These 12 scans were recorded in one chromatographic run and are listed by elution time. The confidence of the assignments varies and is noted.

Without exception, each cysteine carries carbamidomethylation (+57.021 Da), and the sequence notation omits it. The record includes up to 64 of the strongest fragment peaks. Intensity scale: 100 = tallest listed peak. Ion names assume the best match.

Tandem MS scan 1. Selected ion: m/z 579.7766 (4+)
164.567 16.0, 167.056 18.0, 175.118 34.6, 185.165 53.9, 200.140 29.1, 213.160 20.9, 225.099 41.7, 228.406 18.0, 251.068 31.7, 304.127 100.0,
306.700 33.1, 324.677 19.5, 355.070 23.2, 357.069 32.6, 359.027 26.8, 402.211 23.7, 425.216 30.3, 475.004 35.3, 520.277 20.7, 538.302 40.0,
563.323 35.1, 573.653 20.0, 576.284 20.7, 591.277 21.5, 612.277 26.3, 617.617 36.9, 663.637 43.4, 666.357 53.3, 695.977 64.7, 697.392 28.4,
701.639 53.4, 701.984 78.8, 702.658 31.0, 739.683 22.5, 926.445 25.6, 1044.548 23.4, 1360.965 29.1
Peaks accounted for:
175.118	y1
425.216	y3
538.302	y4
666.357	y5
402.211	y6(2+)
617.617	y15(3+)
701.639	y17(3+)
213.160	b2
324.677	y5-H2O(2+)
185.165	a2
Shortlist:
  VIDHSDREWSTADHQLYSR selected as M+1 (90%)

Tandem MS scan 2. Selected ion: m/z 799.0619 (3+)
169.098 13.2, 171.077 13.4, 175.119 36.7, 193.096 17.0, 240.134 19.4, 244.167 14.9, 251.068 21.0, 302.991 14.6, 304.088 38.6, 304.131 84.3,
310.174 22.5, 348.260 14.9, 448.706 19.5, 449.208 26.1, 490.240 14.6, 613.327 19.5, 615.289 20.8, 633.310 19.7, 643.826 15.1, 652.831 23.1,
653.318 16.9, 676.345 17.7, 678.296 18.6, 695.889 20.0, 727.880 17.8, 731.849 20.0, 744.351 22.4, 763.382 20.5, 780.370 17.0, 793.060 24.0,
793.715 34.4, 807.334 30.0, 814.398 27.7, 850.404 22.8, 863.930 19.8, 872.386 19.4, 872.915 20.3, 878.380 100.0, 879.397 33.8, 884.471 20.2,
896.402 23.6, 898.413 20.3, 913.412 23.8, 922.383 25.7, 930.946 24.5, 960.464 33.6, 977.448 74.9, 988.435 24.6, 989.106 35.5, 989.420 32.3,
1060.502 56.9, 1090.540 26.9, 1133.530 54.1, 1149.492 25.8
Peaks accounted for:
310.174	y2
678.296	y5
807.334	y6
878.380	y7
977.448	y8
1090.540	y9
930.946	y16(2+)
1133.530	y19(2+)
633.310	b5
960.464	b8
652.831	b11(2+)
872.915	y15-NH3(2+)
744.351	b6-NH3
814.398	b7-H2O
643.826	b11-H2O(2+)
793.060	p-NH3(3+)
Shortlist:
  KFEEVQAQKDTLVAECAHYK selected as M+1 (90%)

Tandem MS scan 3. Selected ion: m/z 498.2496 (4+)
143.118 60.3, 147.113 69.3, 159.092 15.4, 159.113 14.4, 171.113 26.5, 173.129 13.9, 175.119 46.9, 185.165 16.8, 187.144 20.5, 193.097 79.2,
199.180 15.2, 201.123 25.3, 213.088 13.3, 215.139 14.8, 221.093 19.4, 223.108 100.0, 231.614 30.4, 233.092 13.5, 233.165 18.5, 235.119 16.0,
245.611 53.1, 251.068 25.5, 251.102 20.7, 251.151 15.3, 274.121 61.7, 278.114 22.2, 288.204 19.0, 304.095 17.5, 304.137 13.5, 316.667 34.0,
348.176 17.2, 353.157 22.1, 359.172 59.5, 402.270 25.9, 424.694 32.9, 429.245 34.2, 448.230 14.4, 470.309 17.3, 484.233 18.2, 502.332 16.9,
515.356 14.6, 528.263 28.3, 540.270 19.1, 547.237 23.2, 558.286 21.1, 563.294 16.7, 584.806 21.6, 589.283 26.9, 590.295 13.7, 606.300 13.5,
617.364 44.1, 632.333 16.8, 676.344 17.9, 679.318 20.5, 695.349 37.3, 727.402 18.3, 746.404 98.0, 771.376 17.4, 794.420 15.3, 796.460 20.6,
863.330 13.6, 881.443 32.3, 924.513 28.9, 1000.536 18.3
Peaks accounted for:
147.113	y1
429.245	y4
558.286	y5
695.349	y6
348.176	y6(2+)
794.420	y7
881.443	y8
353.157	b4
245.611	b5(2+)
547.237	b6
274.121	b6(2+)
359.172	b8(2+)
424.694	b9(2+)
540.270	y5-H2O
589.283	b12-H2O(2+)
Shortlist:
  HGTGHGIGMFLSVHEGPQK selected as M+1 (99%)

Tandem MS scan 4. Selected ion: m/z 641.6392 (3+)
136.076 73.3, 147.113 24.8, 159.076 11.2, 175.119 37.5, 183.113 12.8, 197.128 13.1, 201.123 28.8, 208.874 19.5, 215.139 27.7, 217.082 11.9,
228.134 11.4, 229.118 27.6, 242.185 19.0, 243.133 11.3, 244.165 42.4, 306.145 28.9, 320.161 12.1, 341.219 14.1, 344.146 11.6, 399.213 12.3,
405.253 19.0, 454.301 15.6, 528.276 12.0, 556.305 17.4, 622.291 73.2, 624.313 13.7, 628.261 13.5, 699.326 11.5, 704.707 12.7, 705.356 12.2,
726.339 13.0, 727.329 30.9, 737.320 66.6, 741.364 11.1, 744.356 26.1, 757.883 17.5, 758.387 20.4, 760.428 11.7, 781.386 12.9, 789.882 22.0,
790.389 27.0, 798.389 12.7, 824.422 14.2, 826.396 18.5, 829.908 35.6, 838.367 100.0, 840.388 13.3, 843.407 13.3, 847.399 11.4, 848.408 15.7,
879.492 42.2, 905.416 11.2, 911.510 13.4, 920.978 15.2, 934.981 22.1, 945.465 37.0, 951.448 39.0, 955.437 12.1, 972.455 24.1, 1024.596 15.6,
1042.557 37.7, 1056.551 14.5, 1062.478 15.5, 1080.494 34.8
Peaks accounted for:
175.119	y1
622.291	y5
737.320	y6
838.367	y7
951.448	y8
1080.494	y9
744.356	b7
843.407	b8
972.455	b9
1062.478	y9-H2O
628.261	b6-NH3
726.339	b7-H2O
727.329	b7-NH3
826.396	b8-NH3
955.437	b9-NH3
344.146	internal EDV
Shortlist:
  QGSKEDVVELTDGNFER (40%)

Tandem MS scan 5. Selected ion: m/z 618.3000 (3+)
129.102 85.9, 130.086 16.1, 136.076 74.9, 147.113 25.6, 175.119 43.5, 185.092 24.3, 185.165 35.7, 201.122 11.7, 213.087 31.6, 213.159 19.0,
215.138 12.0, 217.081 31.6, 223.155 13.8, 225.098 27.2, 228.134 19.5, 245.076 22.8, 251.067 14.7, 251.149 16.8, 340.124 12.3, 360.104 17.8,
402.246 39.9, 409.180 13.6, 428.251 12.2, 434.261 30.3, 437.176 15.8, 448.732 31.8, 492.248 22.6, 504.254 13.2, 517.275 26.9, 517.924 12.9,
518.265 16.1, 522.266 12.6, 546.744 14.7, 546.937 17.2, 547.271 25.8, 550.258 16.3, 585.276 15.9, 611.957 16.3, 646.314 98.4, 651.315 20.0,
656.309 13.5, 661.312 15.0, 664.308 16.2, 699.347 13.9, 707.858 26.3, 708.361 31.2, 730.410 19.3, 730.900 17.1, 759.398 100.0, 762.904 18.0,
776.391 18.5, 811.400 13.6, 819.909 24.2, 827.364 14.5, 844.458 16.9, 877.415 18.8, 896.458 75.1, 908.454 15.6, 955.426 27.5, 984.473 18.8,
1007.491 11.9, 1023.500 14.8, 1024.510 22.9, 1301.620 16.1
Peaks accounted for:
147.113	y1
492.248	y4
811.400	y7
908.454	y8
245.076	b2
360.104	b3
129.102	y1-H2O
130.086	y1-NH3
428.251	y4-CH4SO
844.458	y8-CH4SO
217.081	a2
611.957	p-NH3(3+)
Shortlist:
  DEDAEALKAPTAFPTM[Oxidation]K selected as M+2 (80%)

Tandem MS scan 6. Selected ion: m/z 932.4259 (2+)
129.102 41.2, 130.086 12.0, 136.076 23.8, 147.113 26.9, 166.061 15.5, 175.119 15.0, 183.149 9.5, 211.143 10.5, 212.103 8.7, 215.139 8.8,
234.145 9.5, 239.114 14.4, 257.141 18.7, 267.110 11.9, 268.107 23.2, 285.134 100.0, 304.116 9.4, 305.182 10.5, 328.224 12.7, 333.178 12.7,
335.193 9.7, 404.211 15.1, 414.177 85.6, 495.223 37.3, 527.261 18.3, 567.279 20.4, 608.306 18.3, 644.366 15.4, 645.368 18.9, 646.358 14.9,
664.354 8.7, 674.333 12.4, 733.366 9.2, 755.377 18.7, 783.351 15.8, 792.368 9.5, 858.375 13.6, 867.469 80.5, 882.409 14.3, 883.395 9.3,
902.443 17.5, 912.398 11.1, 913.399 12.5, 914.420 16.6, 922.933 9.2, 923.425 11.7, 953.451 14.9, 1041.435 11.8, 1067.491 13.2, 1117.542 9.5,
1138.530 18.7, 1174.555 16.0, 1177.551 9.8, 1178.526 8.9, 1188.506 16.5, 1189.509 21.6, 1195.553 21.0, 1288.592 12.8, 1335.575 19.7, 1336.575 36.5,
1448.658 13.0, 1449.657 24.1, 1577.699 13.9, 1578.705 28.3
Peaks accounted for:
147.113	y1
333.178	y3
404.211	y4
567.279	y5
783.351	y7
912.398	y8
1041.435	y9
1188.506	y10
1335.575	y11
1448.658	y12
1577.699	y13
285.134	b2
414.177	b3
527.261	b4
674.333	b5
858.375	b14(2+)
129.102	y1-H2O
130.086	y1-NH3
257.141	a2
136.076	immonium Y
913.399	y8 iso1
1189.509	y10 iso1
1336.575	y11 iso1
1449.657	y12 iso1
1578.705	y13 iso1
Shortlist:
  FHEIFFEESEYAGEK selected as M+2 (99%)

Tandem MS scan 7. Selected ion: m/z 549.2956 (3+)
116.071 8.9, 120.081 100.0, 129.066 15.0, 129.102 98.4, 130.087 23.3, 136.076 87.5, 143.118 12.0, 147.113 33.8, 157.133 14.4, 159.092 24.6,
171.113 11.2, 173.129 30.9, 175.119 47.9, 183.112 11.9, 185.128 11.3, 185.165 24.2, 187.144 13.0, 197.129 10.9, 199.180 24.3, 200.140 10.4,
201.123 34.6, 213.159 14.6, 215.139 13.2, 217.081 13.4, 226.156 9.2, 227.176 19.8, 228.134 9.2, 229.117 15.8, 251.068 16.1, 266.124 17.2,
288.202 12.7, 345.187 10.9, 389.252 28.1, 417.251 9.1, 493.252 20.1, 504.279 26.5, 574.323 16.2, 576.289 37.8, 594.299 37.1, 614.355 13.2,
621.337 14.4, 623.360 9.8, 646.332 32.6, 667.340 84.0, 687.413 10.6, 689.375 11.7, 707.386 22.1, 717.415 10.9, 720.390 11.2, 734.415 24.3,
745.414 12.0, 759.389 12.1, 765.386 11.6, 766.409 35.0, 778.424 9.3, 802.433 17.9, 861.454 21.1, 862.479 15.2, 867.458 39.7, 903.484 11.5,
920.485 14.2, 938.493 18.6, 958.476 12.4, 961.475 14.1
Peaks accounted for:
175.119	y1
389.252	y3
504.279	y4
667.340	y5
766.409	y6
867.458	y7
938.493	y8
266.124	b2
493.252	b5
594.299	b6
707.386	b7
778.424	b8
920.485	y8-H2O
745.414	y14-H2O(2+)
576.289	b6-H2O
689.375	b7-H2O
345.187	b7-H2O(2+)
861.454	b9-H2O
228.134	internal AGV
136.076	immonium Y
Shortlist:
  HQAGVTIATVYDLTR selected as M+1 (99%)

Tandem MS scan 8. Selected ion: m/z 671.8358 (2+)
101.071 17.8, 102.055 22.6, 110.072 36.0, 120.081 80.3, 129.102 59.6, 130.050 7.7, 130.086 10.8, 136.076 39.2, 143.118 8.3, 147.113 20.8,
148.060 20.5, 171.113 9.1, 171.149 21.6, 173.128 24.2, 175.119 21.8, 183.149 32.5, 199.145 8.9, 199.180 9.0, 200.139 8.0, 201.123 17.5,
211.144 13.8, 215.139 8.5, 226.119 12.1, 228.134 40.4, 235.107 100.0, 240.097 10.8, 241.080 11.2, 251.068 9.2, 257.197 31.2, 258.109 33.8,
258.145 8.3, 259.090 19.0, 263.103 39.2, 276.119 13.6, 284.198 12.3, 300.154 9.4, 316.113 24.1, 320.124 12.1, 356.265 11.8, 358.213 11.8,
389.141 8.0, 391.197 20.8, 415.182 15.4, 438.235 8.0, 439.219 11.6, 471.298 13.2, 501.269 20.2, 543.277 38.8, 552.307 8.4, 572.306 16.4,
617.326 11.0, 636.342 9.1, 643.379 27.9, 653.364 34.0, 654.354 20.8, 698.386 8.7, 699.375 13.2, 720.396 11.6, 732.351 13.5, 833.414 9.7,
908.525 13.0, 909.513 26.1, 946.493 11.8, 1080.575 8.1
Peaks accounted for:
147.113	y1
439.219	y3
552.307	y4
699.375	y5
909.513	y7
1080.575	y9
263.103	b2
320.124	b3
129.102	y1-H2O
130.086	y1-NH3
258.145	y2-H2O
235.107	a2
358.213	internal PIF
471.298	internal PIFL
120.081	immonium F
136.076	immonium Y
Shortlist:
  DFGNPIFLYQ[Deamidated]K (90%)

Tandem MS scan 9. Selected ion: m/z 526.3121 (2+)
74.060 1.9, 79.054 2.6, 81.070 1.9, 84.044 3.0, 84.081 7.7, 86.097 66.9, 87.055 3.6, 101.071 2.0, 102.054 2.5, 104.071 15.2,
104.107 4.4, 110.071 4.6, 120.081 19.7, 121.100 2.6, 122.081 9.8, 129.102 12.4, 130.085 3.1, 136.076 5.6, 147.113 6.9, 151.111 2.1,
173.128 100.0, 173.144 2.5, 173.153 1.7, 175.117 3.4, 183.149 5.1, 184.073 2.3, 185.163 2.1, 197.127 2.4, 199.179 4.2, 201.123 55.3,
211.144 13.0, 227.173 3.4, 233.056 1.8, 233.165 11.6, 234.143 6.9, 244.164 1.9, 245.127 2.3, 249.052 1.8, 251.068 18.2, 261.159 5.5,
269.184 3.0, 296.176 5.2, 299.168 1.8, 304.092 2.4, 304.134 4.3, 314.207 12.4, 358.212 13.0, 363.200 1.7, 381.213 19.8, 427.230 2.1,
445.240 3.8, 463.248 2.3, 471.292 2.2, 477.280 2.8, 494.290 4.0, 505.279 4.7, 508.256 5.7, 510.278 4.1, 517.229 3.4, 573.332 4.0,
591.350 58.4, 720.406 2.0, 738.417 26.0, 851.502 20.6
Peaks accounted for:
147.113	y1
234.143	y2
381.213	y3
591.350	y5
296.176	y5(2+)
738.417	y6
851.502	y7
201.123	b2
314.207	b3
129.102	y1-H2O
130.085	y1-NH3
363.200	y3-H2O
720.406	y6-H2O
173.128	a2
183.149	internal PL-CO
199.179	internal LL-CO
211.144	internal PL
227.173	internal LL
233.165	internal LF-CO
245.127	internal FP
261.159	internal LF
358.212	internal LFP
505.279	internal FPLF
84.081	immonium K-NH3
86.097	immonium L/I
120.081	immonium F
Shortlist:
  SLLFPLFSK (99%)

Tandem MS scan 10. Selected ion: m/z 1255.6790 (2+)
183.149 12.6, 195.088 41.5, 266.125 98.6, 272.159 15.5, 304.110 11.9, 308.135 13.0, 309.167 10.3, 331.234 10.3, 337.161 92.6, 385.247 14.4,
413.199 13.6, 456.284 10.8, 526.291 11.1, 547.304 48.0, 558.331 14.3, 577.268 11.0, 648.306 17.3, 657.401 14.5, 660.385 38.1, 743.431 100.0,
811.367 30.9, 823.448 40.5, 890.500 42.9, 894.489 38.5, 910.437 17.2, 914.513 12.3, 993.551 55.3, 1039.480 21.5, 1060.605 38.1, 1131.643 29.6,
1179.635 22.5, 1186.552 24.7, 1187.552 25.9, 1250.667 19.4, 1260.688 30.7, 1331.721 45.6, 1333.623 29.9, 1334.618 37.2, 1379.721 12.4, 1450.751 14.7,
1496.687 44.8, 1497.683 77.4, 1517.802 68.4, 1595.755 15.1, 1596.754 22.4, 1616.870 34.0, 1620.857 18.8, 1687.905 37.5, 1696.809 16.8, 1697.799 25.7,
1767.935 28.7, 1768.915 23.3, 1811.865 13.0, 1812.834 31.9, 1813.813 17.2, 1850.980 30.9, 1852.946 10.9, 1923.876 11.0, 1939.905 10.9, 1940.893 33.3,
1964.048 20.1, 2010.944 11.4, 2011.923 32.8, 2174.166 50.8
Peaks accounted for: no assignments
Shortlist: no peptide assigned

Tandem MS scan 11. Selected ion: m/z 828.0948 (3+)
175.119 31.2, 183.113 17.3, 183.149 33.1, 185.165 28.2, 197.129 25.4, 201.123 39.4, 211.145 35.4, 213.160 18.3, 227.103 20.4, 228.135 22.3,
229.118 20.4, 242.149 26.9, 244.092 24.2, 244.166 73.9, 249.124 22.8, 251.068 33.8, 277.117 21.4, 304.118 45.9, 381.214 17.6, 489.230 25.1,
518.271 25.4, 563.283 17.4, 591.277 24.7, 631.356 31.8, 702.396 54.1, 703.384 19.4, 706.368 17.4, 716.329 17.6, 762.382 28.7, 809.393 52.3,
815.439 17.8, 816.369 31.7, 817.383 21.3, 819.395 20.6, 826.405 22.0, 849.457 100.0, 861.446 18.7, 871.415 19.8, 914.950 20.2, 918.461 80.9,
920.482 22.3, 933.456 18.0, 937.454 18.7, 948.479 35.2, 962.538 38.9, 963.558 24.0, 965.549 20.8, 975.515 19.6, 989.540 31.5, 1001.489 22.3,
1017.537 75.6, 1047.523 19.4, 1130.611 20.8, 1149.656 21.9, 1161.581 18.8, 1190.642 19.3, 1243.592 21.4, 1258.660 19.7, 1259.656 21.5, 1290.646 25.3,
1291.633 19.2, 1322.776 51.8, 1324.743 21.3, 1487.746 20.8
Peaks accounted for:
175.119	y1
518.271	y5
631.356	y6
702.396	y7
849.457	y8
962.538	y9
1190.642	y11
591.277	b5
817.383	b7
1291.633	b11
563.283	a5
Shortlist:
  ALQDYPETPYLDILFAINTAGR selected as M+1 (90%)

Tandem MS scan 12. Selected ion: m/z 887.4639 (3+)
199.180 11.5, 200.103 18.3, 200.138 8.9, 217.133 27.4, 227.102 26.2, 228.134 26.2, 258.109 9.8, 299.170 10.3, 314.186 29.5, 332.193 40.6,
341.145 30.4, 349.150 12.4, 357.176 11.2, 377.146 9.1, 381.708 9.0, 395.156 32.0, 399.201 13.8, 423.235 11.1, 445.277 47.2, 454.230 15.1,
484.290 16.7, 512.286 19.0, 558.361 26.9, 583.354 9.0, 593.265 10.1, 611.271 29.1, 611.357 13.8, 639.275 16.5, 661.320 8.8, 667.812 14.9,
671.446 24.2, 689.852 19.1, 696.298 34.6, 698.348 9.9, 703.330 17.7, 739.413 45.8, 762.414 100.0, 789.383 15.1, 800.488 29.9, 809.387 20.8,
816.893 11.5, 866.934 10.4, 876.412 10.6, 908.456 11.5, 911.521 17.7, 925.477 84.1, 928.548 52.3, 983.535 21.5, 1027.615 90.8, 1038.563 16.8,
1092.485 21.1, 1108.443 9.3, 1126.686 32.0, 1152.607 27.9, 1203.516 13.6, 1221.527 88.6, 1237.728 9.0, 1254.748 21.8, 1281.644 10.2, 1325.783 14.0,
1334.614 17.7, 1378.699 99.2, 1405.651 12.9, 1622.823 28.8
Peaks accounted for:
332.193	y3
445.277	y4
558.361	y5
671.446	y6
800.488	y7
928.548	y8
1027.615	y9
1126.686	y10
1254.748	y11
1325.783	y12
661.320	b6
789.383	b7
876.412	b8
1092.485	b10
1221.527	b11
1334.614	b12
1405.651	b13
911.521	y8-NH3
1237.728	y11-NH3
1203.516	b11-H2O
199.180	a2
299.170	internal AQV
357.176	internal VQE
377.146	internal TM[Oxidation]Q
Shortlist:
  ILGETM[Oxidation]QSSEEIAQVVQEIILGQK selected as M+1 (99%)

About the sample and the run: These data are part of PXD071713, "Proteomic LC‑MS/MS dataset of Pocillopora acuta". Sampled organism(s): Pocillopora acuta. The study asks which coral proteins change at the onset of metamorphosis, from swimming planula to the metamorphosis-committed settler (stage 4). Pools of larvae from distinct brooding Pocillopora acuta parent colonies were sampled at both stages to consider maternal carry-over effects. Sample conditions: material: whole larvae (pool of 10); time: stage 4 settler. Proteolytic enzyme: trypsin. Precursors were fragmented using HCD; instrument: Q Exactive HF.